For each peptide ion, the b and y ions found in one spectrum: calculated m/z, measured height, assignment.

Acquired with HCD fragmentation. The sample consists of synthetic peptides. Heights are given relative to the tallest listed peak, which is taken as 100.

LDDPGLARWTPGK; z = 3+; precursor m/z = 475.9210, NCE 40
147.113	68	y1
204.134	56	y2
229.118	28	b2
301.187	100	y3
344.145	5	b3
402.235	7	y4
493.283	12	y9²⁺
541.809	65	y10²⁺
599.322	6	y11²⁺
744.415	7	y6
815.452	20	y7
928.536	10	y8
985.558	27	y9
1082.611	11	y10

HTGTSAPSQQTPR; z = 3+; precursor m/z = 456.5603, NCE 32
175.119	25	y1
239.114	27	b2
272.172	29	y2
373.219	24	y3
397.183	8	b4
407.214	62	y7²⁺
484.215	22	b5
501.278	54	y4
555.252	100	b6
629.337	42	y5
716.369	59	y6
813.421	29	y7

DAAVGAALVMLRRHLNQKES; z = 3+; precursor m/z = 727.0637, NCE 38
106.050	4	y1
187.071	93	b2
258.108	66	b3
357.177	3	b4
363.187	3	y3
414.198	1	b5
491.246	1	y4
605.289	2	y5
706.383	2	y11²⁺
718.373	1	y6
731.409	1	b14²⁺
755.917	3	y12²⁺
812.459	5	y13²⁺
847.978	11	y14²⁺
855.432	3	y7
883.496	13	y15²⁺
909.002	2	b17²⁺
912.007	100	y16²⁺
961.541	38	y17²⁺
997.060	20	y18²⁺
1011.533	2	y8

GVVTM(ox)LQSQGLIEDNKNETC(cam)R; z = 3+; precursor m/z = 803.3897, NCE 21
157.097	22	b2
175.119	2	y1
256.166	38	b3
357.213	25	b4
436.197	3	y3
461.214	7	y7²⁺
504.249	20	b5
518.727	8	y8²⁺
565.240	2	y4
583.249	18	y9²⁺
617.333	23	b6
639.791	14	y10²⁺
679.283	5	y5
696.333	4	y11²⁺
724.844	34	y12²⁺
788.873	18	y13²⁺
832.389	80	y14²⁺
896.418	91	y15²⁺
921.421	3	y7
952.960	97	y16²⁺
960.482	4	b9
1017.503	2	b10
1026.478	54	y17²⁺
1036.448	2	y8
1077.002	100	y18²⁺
1117.525	1	b20²⁺
1126.536	22	y19²⁺
1130.587	3	b11
1165.490	2	y9
1243.672	3	b12
1278.574	2	y10

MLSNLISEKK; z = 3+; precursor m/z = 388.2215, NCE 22
138.108	2	y2²⁺
147.113	8	y1
245.132	13	b2
246.145	6	y4²⁺
275.208	15	y2
302.687	4	y5²⁺
332.164	1	b3
359.229	2	y6²⁺
404.250	4	y3
416.250	6	y7²⁺
446.207	14	b4
459.766	93	y8²⁺
491.282	89	y4
516.308	100	y9²⁺
559.291	28	b5
604.366	26	y5
717.451	9	y6
759.407	1	b7
831.493	6	y7
918.525	3	y8

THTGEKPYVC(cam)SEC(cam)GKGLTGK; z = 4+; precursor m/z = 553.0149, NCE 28
147.113	4	y1
204.134	3	y2
239.114	56	b2
302.195	1	y6²⁺
305.182	3	y3
330.706	2	y7²⁺
340.162	10	b3
376.190	2	b7²⁺
410.721	7	y8²⁺
457.722	4	b8²⁺
475.287	7	y5
507.256	4	b9²⁺
518.758	5	y10²⁺
519.246	25	y14³⁺
526.226	5	b5
561.945	4	y15³⁺
587.271	2	b10²⁺
598.774	12	y11²⁺
623.966	17	y17³⁺
630.788	2	b11²⁺
648.308	11	y12²⁺
654.321	6	b6
657.648	100	y18³⁺
660.404	3	y7
669.308	1	b18³⁺
688.316	3	b19³⁺
695.309	3	b12²⁺
703.335	2	y19³⁺
729.839	6	y13²⁺
778.366	16	y14²⁺
820.435	2	y8

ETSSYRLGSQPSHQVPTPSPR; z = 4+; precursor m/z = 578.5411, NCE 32
175.119	8	y1
228.632	19	y4²⁺
231.098	8	b2
272.172	9	y2
327.682	7	y6²⁺
359.204	10	y3
456.257	100	y4
509.775	7	y9²⁺
557.304	18	y5
581.980	4	y16³⁺
601.817	24	y11²⁺
636.334	26	y17³⁺
654.357	95	y6
665.345	31	y18³⁺
694.356	55	y19³⁺
709.363	4	y13²⁺
728.038	12	y20³⁺
737.873	6	y14²⁺
753.425	17	y7
794.416	4	y15²⁺
881.484	12	y8

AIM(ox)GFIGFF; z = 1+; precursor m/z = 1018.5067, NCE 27
166.086	4	y1
185.128	4	b2
313.155	35	y2
332.164	21	b3
370.176	6	y3
389.185	26	b4
483.260	8	y4
536.254	100	b5
649.338	23	b6
706.359	17	b7
834.385	6	y7
853.428	19	b8